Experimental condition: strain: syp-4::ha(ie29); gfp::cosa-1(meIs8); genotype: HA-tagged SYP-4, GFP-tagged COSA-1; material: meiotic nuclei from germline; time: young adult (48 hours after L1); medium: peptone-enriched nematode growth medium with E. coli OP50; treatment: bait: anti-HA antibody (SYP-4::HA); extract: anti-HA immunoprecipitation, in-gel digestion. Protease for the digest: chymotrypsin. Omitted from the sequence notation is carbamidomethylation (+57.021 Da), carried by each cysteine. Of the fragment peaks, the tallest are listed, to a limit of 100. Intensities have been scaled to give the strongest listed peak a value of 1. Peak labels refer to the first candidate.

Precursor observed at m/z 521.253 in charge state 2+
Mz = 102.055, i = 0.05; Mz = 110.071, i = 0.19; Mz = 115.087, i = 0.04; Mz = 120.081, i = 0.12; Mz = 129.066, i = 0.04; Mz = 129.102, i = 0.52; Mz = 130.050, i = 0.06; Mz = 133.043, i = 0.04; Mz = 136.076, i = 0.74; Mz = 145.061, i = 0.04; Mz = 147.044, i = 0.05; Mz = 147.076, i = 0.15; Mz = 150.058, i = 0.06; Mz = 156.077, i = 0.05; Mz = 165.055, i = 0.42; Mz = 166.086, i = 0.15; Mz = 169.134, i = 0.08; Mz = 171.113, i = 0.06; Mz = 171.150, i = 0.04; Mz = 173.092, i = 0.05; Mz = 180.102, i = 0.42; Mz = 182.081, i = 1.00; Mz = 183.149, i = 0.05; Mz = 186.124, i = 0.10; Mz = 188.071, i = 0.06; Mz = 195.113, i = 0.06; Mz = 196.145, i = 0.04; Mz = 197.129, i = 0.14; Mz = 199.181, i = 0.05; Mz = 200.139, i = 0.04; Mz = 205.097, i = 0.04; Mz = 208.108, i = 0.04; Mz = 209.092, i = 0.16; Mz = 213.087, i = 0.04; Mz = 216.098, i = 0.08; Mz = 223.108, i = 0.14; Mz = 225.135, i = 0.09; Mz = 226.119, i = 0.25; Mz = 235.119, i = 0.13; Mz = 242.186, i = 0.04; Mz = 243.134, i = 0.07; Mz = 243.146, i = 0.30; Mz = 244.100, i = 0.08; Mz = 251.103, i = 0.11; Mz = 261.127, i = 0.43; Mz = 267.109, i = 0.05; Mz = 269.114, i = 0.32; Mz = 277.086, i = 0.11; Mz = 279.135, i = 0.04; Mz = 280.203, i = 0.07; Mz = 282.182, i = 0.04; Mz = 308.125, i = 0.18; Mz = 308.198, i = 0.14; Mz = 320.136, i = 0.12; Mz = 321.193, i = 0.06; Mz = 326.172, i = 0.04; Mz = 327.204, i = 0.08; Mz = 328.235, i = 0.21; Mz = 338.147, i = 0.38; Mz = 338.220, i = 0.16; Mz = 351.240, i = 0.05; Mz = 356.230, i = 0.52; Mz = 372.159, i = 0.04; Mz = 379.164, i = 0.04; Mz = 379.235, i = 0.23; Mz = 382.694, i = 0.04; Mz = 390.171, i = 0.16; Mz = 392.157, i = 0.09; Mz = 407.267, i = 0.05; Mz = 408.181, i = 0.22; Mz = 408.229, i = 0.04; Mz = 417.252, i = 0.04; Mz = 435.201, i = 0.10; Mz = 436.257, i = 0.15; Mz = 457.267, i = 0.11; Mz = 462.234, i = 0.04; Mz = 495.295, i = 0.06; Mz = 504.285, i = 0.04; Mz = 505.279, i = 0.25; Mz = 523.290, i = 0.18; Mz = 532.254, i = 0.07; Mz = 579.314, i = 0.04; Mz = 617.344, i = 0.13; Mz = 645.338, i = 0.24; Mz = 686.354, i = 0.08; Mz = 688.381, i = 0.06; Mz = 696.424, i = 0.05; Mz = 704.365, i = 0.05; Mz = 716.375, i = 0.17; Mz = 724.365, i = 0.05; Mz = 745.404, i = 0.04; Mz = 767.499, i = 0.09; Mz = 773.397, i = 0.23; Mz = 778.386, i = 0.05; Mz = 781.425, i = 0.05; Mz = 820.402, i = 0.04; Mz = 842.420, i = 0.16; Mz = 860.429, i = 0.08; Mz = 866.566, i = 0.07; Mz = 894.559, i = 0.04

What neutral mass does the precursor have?
A neutral mass of 1040.491 Da follows from (m/z − 1.00728) × 2.

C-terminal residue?
Tyrosine [Y].

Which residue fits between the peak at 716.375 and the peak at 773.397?
Gap: 57.022 | Match: glycine (G) | Residue mass: 57.021

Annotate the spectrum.
182.081 (y1 +Y), 269.114 (y2 +S), 704.365 (y7), 338.147 (b3 +AEH), 435.201 (b4 +P), 532.254 (b5 +P), 645.338 (b6 +L), 716.375 (b7 +A), 773.397 (b8 +G), 860.429 (b9 +S), 251.103 (y2-H2O), 308.125 (y3-H2O), 379.164 (y4-H2O), 686.354 (y7-H2O), 320.136 (b3-H2O), 842.420 (b9-H2O), 173.092 (a2), 617.344 (a6), 688.381 (a7), 745.404 (a8), 216.098 (internal AGS), 282.182 (internal PLA), 308.198 (internal PPL), 379.235 (internal PPLA), 436.257 (internal PPLAG), 523.290 (internal PPLAGS), 102.055 (imm(E)), 110.071 (imm(H)), 136.076 (imm(Y))

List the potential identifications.
AEHPPLAGSY
How sure: almost certain, 99%
Lower-ranked matches: none

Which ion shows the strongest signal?
m/z 182.081 is identified as y1, representing the last residue (Y), charge 1+.